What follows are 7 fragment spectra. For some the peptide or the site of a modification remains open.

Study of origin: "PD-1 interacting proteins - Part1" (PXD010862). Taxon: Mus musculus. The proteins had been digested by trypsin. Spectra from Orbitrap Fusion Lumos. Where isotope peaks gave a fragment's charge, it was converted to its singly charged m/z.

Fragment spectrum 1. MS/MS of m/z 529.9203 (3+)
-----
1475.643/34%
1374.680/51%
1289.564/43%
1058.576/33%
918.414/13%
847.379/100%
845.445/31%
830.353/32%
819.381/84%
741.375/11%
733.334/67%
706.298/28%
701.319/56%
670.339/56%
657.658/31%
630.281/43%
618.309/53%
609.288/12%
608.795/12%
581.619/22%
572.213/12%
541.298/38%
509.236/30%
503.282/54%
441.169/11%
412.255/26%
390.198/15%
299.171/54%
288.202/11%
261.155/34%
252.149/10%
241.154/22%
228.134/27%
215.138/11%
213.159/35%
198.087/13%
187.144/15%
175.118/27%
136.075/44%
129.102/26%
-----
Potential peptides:
#1 VQALEEANN[+0.9840]DLENK	0.98
Annotated peaks: 129.102 = y1-H2O | 228.134 = b2 | 261.155 = y2 | 299.171 = b3 | 390.198 = y3 | 412.255 = b4 | 503.282 = y4 | 541.298 = b5 | 618.309 = y5 | 670.339 = b6 | 733.334 = y6 | 741.375 = b7 | 830.353 = y7-NH3 | 847.379 = y7 | 918.414 = y8

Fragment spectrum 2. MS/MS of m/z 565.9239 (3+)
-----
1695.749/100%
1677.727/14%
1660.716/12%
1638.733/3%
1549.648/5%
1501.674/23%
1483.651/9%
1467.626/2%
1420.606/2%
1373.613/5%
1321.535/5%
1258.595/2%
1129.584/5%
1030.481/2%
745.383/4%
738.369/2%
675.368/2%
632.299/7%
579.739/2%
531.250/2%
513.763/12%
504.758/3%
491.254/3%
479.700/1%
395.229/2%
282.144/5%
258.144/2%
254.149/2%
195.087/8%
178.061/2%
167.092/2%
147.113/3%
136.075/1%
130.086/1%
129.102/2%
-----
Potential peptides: unassigned

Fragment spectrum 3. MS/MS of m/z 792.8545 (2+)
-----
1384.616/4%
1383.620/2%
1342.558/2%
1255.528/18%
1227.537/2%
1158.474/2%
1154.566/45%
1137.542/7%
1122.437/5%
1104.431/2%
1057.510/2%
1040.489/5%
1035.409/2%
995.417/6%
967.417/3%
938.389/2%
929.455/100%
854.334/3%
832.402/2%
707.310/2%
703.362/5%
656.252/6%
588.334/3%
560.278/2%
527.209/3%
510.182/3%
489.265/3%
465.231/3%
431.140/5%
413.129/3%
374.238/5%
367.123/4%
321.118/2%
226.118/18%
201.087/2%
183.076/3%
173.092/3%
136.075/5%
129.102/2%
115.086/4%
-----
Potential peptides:
#1 EAS[+27.9949]DPQPEDVDGGLK	0.90
Annotated peaks: 129.102 = y1-H2O | 173.092 = a2 | 183.076 = b2-H2O | 201.087 = b2 | 226.118 = internal PQ | 374.238 = y4 | 413.129 = b4-H2O | 431.140 = b4 | 465.231 = y9^2 | 489.265 = y5 | 510.182 = b5-H2O | 588.334 = y6 | 656.252 = b6 | 703.362 = y7 | 832.402 = y8 | 929.455 = y9 | 1040.489 = y10-NH3 | 1057.510 = y10 | 1137.542 = y11-NH3 | 1154.566 = y11 | 1384.616 = y13

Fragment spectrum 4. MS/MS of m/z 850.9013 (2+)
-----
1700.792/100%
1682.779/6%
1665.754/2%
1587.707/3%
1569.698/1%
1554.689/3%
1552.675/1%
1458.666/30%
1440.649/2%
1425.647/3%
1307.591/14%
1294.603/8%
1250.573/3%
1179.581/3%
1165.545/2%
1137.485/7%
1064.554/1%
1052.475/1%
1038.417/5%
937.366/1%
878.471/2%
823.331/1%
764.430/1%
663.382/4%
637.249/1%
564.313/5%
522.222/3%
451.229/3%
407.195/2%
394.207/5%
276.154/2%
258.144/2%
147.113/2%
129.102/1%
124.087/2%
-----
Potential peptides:
#1 LC[+57.0215]YVGYNIEQE[+57.0215]QK	0.20
#2 LC[+57.0215]YVGYNIE[+57.0215]QEQK	0.20
The fragments leave the site open.
Annotated peaks (best match): 129.102 = y1-H2O | 147.113 = y1 | 258.144 = y2-NH3 | 1165.545 = y9 | 1554.689 = b12 | 1569.698 = y12-H2O | 1587.707 = y12 | 1700.792 = parent

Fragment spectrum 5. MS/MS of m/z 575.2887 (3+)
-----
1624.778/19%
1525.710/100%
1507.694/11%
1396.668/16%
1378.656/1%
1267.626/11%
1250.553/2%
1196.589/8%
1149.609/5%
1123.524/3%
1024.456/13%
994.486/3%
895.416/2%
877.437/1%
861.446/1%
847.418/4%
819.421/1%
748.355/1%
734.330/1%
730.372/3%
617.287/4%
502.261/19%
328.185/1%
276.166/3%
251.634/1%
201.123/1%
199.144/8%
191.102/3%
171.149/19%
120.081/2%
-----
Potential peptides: unidentified

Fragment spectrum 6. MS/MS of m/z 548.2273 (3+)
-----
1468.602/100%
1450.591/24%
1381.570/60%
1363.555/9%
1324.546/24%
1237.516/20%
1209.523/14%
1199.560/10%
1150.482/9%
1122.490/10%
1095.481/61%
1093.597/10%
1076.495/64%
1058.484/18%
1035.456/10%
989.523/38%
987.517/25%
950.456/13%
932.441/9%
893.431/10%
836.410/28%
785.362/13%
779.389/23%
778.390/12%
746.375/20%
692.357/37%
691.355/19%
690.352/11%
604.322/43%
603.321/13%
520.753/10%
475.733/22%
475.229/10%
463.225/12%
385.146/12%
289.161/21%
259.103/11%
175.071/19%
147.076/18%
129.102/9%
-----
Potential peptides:
#1 SSSGS[+27.9949]SSSYGQHGSGSR	0.30
#2 SSSGSS[+27.9949]SSYGQHGSGSR	0.20
#3 SSSGSSS[+27.9949]SYGQHGSGSR	0.15
#4 SSS[+27.9949]GSSSSYGQHGSGSR	0.15
The fragments leave the site open.
Annotated peaks (best match): 147.076 = a2 | 175.071 = b2 | 463.225 = y5 | 785.362 = y8 | 1035.456 = y10 | 1122.490 = y11 | 1209.523 = y12 | 1324.546 = y13 | 1363.555 = y14-H2O | 1381.570 = y14 | 1450.591 = y15-H2O | 1468.602 = y15

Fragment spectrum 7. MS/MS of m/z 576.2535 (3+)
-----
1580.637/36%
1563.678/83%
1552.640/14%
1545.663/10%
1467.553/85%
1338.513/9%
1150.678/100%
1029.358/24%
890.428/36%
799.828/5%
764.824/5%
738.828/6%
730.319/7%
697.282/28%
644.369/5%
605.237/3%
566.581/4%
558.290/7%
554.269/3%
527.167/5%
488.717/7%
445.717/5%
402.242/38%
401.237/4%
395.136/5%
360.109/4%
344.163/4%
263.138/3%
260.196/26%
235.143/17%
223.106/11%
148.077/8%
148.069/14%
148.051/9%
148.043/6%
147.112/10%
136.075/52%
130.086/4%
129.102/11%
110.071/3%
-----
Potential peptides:
#1 YSQKEDKYEEEIK plus a calcium ion in place of two protons (+37.947 Da), site not determined	0.90
Annotated peaks: 129.102 = y1-H2O | 130.086 = y1-NH3 | 136.075 = Y immonium | 147.112 = y1 | 223.106 = a2 | 260.196 = y2 | 488.717 = y7^2 | 605.237 = b9^2 | 730.319 = y11-NH3^2 | 738.828 = y11^2 | 1338.513 = b10 | 1467.553 = b11 | 1545.663 = y12-H2O | 1552.640 = a12 | 1563.678 = y12 | 1580.637 = b12